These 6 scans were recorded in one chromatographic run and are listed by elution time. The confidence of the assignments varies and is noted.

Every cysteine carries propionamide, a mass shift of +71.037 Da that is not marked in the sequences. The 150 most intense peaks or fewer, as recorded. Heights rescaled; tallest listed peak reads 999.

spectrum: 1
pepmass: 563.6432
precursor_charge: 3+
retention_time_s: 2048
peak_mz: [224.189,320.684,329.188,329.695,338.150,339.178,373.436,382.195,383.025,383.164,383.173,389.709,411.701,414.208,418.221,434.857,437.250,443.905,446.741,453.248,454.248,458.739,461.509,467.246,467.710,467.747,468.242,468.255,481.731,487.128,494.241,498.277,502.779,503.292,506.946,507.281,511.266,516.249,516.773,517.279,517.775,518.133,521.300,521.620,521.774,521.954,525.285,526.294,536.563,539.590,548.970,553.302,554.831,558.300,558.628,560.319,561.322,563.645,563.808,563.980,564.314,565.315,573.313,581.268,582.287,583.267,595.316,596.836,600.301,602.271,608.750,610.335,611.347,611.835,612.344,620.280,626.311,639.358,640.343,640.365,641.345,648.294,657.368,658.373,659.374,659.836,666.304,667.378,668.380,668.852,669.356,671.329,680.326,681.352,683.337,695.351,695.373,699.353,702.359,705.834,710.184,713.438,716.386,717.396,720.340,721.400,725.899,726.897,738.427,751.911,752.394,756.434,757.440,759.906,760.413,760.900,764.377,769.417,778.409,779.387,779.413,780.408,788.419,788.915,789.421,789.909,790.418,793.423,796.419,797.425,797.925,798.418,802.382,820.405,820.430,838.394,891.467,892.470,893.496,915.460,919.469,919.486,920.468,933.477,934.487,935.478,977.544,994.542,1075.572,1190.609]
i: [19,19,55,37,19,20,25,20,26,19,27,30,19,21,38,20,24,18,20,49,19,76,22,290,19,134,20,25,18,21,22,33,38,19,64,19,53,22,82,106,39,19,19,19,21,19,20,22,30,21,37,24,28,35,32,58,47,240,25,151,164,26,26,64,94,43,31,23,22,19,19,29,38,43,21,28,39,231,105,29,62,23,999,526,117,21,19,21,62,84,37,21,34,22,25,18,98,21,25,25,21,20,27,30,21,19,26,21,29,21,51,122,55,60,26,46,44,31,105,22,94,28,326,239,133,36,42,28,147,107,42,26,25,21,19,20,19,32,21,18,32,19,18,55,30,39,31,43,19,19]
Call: IGS[Dehydrated]LDNITHVPGGGNKK
Confidence: 0.55
Other candidates: IGSLD[Dehydrated]NITHVPGGGNKK - 0.30; other - 0.15
The fragments leave the site open.
Interpreted peaks (best match):
- y7(2+), 329.188
- b9(2+), 467.246
- b9(2+) 13C, 467.747
- b5, 468.242
- y5, 503.292
- int. PGGGNK, 511.266
- b10(2+), 516.773
- b10(2+) 13C, 517.279
- y6, 560.319
- p(3+), 563.645
- p(3+) 13C, 563.980
- p(3+) 13C2, 564.314
- b6, 582.287
- y12(2+), 611.347
- y7-NH3, 640.343
- y7-NH3 13C, 641.345
- y7, 657.368
- y7 13C, 658.373
- y7 13C2, 659.374
- a7, 667.378
- y13(2+), 668.852
- y13(2+) 13C, 669.356
- b7, 695.373
- b15-NH3(2+), 699.353
- y14-H2O(2+), 716.386
- y8, 756.434
- y8 13C, 757.440
- y15(2+), 759.906
- y15(2+) 13C, 760.413
- b8-H2O, 778.409
- b8-NH3, 779.387
- b8-H2O 13C, 779.413
- y16(2+), 788.419
- y16(2+) 13C, 788.915
- y16(2+) 13C2, 789.421
- b8, 796.419
- b8 13C, 797.425
- y9, 893.496
- b9-H2O, 915.460
- b9, 933.477
- b9 13C, 934.487
- y10, 994.542

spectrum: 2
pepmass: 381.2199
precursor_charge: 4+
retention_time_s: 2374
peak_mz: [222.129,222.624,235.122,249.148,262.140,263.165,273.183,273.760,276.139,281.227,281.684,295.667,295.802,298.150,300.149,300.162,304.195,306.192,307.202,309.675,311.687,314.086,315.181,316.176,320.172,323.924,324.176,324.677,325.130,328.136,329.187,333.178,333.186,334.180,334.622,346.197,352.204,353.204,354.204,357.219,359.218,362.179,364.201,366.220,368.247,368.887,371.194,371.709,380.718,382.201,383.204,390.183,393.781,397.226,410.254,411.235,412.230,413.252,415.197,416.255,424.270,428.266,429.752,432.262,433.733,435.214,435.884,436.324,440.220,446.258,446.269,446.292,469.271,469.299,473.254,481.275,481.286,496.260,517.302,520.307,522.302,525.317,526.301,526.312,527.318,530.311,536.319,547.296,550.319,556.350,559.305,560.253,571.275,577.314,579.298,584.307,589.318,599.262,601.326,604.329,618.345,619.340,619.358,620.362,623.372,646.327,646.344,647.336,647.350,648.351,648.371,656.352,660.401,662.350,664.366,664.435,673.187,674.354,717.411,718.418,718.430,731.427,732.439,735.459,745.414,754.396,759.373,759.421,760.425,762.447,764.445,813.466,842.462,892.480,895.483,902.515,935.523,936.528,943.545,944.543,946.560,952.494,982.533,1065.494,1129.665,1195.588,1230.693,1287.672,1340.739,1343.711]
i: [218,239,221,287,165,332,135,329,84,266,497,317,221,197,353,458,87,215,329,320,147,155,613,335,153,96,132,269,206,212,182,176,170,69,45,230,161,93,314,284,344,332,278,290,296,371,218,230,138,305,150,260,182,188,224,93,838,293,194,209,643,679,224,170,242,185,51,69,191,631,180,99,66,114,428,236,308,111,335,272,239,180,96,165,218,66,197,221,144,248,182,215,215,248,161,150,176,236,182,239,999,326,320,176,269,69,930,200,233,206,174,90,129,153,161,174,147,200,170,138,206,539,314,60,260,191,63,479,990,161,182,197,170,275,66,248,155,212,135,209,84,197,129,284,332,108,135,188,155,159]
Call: LGTRPPHVFAIADK
Confidence: 0.99
Other candidates: none in contention
Interpreted peaks:
- y2, 262.140
- b5(2+), 263.165
- b6(2+), 311.687
- y6-NH3(2+), 324.176
- y3, 333.178
- y9(3+), 333.186
- y3 13C, 334.180
- b7-NH3(2+), 371.709
- b11(3+), 397.226
- b4-H2O, 410.254
- b4-NH3, 411.235
- b4, 428.266
- b8(2+), 429.752
- y4, 446.258
- y5, 517.302
- b5, 525.317
- y6-H2O, 646.344
- y6-NH3, 647.336
- y6-H2O 13C, 647.350
- y6, 664.366
- y7-H2O, 745.414
- b7, 759.421

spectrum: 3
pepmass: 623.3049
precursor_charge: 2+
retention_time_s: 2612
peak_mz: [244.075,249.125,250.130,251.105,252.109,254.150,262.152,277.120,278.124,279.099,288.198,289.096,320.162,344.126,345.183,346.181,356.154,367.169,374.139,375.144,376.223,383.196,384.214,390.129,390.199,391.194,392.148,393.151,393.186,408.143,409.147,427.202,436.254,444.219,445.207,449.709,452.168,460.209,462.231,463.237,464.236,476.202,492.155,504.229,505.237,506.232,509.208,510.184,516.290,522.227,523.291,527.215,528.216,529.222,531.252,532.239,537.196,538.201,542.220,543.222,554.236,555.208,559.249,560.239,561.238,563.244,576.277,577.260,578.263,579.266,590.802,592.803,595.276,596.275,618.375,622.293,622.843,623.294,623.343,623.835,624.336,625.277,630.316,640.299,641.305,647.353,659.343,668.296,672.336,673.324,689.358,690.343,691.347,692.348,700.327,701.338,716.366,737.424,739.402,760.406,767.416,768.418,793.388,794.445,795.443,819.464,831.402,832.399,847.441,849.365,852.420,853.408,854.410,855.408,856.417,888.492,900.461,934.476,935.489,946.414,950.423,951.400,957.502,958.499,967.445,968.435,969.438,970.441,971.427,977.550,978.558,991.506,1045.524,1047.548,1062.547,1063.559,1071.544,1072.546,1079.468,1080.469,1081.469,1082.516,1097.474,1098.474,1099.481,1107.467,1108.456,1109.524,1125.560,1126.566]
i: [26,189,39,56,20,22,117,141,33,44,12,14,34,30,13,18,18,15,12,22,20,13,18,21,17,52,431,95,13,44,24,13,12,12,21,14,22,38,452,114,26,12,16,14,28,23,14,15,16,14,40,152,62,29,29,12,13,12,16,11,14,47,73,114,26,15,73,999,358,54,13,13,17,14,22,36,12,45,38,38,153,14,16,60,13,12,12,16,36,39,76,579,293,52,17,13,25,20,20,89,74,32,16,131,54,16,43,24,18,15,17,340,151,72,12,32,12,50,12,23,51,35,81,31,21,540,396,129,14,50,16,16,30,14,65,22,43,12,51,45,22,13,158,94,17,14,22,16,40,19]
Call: CNYGLTFTQK
Confidence: 0.75
Other candidates: other - 0.25
Interpreted peaks:
- b2, 289.096
- y3, 376.223
- b3, 452.168
- b4-NH3, 492.155
- y4, 523.291
- y6, 737.424
- y7, 794.445
- y7 13C, 795.443
- y8, 957.502
- y8 13C, 958.499
- b8, 971.427
- y9, 1071.544
- y9 13C, 1072.546

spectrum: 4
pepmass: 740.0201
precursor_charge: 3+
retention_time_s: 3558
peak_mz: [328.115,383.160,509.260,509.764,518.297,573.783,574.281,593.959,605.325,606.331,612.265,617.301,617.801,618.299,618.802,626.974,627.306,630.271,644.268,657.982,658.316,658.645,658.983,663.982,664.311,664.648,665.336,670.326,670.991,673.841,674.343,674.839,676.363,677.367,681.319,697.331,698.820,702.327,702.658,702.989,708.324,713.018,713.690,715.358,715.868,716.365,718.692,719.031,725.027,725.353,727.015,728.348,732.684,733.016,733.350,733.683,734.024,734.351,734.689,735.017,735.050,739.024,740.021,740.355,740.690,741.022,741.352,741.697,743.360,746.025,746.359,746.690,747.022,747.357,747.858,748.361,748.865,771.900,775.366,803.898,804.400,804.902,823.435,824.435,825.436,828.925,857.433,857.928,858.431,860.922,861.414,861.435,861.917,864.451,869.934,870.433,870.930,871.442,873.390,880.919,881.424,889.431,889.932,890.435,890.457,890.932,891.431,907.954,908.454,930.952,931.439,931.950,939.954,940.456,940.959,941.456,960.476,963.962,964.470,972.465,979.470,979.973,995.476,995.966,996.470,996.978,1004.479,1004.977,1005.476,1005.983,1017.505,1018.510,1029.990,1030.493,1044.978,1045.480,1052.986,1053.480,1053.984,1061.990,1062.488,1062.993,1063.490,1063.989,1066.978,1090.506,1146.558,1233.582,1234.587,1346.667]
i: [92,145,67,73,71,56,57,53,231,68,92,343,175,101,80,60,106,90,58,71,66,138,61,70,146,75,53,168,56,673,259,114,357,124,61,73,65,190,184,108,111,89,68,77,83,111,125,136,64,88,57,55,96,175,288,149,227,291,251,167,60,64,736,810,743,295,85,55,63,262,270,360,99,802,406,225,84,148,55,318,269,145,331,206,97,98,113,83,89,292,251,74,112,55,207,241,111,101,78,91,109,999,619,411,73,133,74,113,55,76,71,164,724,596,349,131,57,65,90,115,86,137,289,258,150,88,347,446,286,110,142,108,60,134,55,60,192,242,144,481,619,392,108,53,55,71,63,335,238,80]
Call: LDE[Dehydrated]TGNLM[Oxidation]ISEGHFASETIR
Confidence: 0.45
Other candidates: LDET[Dehydrated]GNLM[Oxidation]ISEGHFASETIR - 0.35; LD[Dehydrated]ETGNLM[Oxidation]ISEGHFASETIR - 0.10
The fragments leave the site open.
Interpreted peaks (best match):
- int. DE[Dehydrated]T, 328.115
- y9(2+), 509.260
- y9(2+) 13C, 509.764
- y4, 518.297
- y10(2+), 573.783
- y10(2+) 13C, 574.281
- y5, 605.325
- y5 13C, 606.331
- b6, 612.265
- y11(2+), 617.301
- y11(2+) 13C, 617.801
- y11(2+) 13C2, 618.299
- y11(2+) 13C3, 618.802
- y17(3+), 626.974
- y17(3+) 13C, 627.306
- y18(3+), 663.982
- y18(3+) 13C, 664.311
- y18(3+) 13C2, 664.648
- y12-NH3(2+), 665.336
- y12(2+), 673.841
- y12(2+) 13C, 674.343
- y12(2+) 13C2, 674.839
- y6, 676.363
- y6 13C, 677.367
- y19(3+), 702.327
- y19(3+) 13C, 702.658
- y19(3+) 13C2, 702.989
- b7-NH3, 708.324
- y13-CH4SO(2+), 715.358
- p-CH4SO(3+), 718.692
- p-CH4SO(3+) 13C, 719.031
- b7, 725.353
- p-H2O(3+), 734.024
- p(3+), 740.021
- p(3+) 13C, 740.355
- p(3+) 13C2, 740.690
- p(3+) 13C3, 741.022
- y13(2+), 747.357
- y13(2+) 13C, 747.858
- y13(2+) 13C2, 748.361
- y13(2+) 13C3, 748.865
- y14-CH4SO(2+), 771.900
- y14(2+), 803.898
- y14(2+) 13C, 804.400
- y14(2+) 13C2, 804.902
- y7, 823.435
- y7 13C, 824.435
- y7 13C2, 825.436
- y15-CH4SO(2+), 828.925
- y16-CH4SO(2+), 857.433
- y16-CH4SO(2+) 13C, 857.928
- y16-CH4SO(2+) 13C2, 858.431
- y15(2+), 860.922
- y16-NH3(2+), 880.919
- y16-NH3(2+) 13C, 881.424
- y16(2+), 889.431
- y16(2+) 13C, 889.932
- y16(2+) 13C2, 890.435
- y16(2+) 13C3, 890.932
- y17-CH4SO(2+), 907.954
- y17-CH4SO(2+) 13C, 908.454
- y17-H2O(2+), 930.952
- y17-NH3(2+), 931.439
- y17(2+), 939.954
- y17(2+) 13C, 940.456
- y17(2+) 13C2, 940.959
- y17(2+) 13C3, 941.456
- y18(2+), 995.476
- y9, 1017.505
- y9 13C, 1018.510
- y19(2+), 1052.986
- y19(2+) 13C, 1053.480
- y19(2+) 13C2, 1053.984
- y10, 1146.558
- y11, 1233.582
- y11 13C, 1234.587
- y12, 1346.667

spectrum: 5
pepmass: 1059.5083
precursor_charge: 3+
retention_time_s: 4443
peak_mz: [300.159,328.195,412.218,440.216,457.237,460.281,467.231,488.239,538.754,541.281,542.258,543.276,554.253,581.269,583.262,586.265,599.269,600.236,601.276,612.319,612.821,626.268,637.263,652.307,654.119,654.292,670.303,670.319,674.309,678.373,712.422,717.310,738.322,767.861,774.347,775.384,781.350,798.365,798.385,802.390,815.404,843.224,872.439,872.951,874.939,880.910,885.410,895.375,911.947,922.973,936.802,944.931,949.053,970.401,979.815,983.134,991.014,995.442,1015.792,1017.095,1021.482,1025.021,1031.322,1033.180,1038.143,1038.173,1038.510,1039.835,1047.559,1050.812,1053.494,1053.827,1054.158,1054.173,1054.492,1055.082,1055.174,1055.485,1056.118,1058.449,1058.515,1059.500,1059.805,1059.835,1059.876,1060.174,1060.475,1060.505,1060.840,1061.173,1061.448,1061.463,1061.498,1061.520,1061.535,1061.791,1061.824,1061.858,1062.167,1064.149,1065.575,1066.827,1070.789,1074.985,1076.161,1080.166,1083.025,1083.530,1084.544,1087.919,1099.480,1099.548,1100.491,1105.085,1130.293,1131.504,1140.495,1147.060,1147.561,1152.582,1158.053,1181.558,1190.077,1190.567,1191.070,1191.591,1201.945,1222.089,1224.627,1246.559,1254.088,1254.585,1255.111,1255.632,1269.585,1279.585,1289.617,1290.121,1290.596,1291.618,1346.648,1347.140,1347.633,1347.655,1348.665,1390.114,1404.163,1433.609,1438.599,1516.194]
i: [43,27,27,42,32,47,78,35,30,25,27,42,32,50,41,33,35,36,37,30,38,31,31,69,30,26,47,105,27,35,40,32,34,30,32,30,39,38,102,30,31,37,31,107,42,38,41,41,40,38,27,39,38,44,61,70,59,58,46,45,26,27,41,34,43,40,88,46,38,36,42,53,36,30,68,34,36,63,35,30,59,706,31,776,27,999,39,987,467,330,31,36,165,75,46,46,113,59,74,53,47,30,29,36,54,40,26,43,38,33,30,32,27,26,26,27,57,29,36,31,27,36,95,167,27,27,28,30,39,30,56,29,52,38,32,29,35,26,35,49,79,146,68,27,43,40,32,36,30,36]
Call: EGANINAQSQN[Deamidated]GFTPLYM[Oxidation]AAQENHIDVVK
Confidence: 0.85
Other candidates: other - 0.15
Interpreted peaks:
- y4, 460.281
- b5-H2O, 467.231
- y9(2+), 541.281
- b6-H2O, 581.269
- b6, 599.269
- y11(2+), 612.319
- y11(2+) 13C, 612.821
- b7-H2O, 652.307
- b7, 670.319
- b8-NH3, 781.350
- b8, 798.365
- y14-NH3(2+), 815.404
- y15(2+), 872.439
- b9, 885.410
- y16(2+), 922.973
- b10-H2O, 995.442
- y18(2+), 1025.021
- p-CH4SO(3+), 1038.173
- p-CH4SO(3+) 13C, 1038.510
- p-H2O(3+), 1053.494
- p-H2O(3+) 13C, 1053.827
- p-H2O(3+) 13C2, 1054.158
- p-H2O(3+) 13C3, 1054.492
- p(3+), 1059.500
- p(3+) 13C, 1059.835
- p(3+) 13C2, 1060.174
- p(3+) 13C3, 1060.505
- y10, 1152.582
- y21-NH3(2+), 1181.558
- y21(2+), 1190.077
- y22(2+), 1254.088
- y22(2+) 13C, 1254.585
- y23(2+), 1289.617
- y23(2+) 13C, 1290.121
- y24(2+), 1346.648
- y24(2+) 13C, 1347.140
- y24(2+) 13C2, 1347.633
- b14, 1433.609

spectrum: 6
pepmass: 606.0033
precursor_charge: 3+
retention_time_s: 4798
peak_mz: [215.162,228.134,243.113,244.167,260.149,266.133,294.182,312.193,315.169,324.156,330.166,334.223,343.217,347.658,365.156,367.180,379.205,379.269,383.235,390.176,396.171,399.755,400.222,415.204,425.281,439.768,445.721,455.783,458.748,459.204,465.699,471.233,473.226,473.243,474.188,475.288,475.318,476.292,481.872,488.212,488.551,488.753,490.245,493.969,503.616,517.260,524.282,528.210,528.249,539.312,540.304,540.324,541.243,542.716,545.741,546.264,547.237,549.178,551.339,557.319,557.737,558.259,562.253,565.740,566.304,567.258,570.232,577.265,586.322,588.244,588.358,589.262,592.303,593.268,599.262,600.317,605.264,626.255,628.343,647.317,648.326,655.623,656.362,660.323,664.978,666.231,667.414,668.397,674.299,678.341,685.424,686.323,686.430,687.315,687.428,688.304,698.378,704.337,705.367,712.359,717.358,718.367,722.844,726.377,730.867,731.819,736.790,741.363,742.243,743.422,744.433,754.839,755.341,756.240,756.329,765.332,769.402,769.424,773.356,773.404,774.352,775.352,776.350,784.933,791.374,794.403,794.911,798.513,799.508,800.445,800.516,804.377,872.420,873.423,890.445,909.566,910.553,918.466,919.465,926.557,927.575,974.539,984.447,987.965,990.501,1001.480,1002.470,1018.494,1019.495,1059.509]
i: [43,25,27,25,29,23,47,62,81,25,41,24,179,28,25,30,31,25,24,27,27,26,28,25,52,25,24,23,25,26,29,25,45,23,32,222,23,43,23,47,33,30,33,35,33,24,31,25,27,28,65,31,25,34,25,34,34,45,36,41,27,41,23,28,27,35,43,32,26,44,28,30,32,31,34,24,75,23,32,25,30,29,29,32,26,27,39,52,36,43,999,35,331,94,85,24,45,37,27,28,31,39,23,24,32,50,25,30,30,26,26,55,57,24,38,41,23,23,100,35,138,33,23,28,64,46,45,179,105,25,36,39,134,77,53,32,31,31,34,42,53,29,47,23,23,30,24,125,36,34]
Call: GGTFQNVSVQLPITLNK
Confidence: 0.90
Other candidates: none in contention
Interpreted peaks:
- int. VQ, 228.134
- int. PIT-H2O, 294.182
- int. PIT, 312.193
- int. SVQ, 315.169
- y6(2+), 343.217
- int. FQN, 390.176
- y7(2+), 399.755
- int. NVSV, 400.222
- y4, 475.288
- y4 13C, 476.292
- b6-NH3, 588.244
- y6-H2O, 667.414
- y6-NH3, 668.397
- y6, 685.424
- b7-H2O, 686.323
- y6 13C, 686.430
- b7-NH3, 687.315
- y6 13C2, 687.428
- b7, 704.337
- b8-H2O, 773.356
- b8-NH3, 774.352
- b8-NH3 13C, 775.352
- b8-NH3 13C2, 776.350
- b8, 791.374
- y7, 798.513
- b9-H2O, 872.420
- b9-H2O 13C, 873.423
- b9, 890.445
- y8, 926.557
- a10, 990.501
- b10-NH3, 1001.480
- b10, 1018.494
- b10 13C, 1019.495

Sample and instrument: This one is from Homo sapiens. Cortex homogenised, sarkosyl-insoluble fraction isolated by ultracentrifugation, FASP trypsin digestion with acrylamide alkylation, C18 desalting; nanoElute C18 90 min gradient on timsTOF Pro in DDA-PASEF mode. Conditions of this sample: material: cerebral cortex; clinical group: Alzheimer disease; extract: sarkosyl-insoluble fraction. Proteins were cut into peptides with trypsin. For these measurements the instrument was timsTOF Pro.